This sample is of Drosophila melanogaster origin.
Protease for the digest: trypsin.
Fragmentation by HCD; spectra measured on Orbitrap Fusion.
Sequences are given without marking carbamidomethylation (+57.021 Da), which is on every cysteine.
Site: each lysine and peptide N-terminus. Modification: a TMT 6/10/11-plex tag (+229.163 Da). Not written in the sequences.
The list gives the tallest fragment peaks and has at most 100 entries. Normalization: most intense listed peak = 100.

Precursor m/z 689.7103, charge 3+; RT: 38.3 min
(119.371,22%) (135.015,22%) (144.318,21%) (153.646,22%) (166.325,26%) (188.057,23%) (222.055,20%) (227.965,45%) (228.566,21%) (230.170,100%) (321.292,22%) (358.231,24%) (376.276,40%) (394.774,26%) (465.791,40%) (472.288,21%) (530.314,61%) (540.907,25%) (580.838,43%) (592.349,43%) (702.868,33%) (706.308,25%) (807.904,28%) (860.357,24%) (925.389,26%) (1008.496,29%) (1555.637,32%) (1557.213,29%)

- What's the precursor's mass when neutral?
  Multiplying (m/z − 1.00728) by 3 gives a neutral mass of 2066.109 Da.

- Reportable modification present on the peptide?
  No modifications to list.

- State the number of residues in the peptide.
  13 residues.

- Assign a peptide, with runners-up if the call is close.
  - KASANETEDASEK [high]

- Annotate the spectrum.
  230.17 intact tag; 376.28 y1; 465.79 b5(2+); 530.31 b6(2+); 580.84 b7(2+); 592.35 y3; 702.87 b9(2+); 1008.50 y7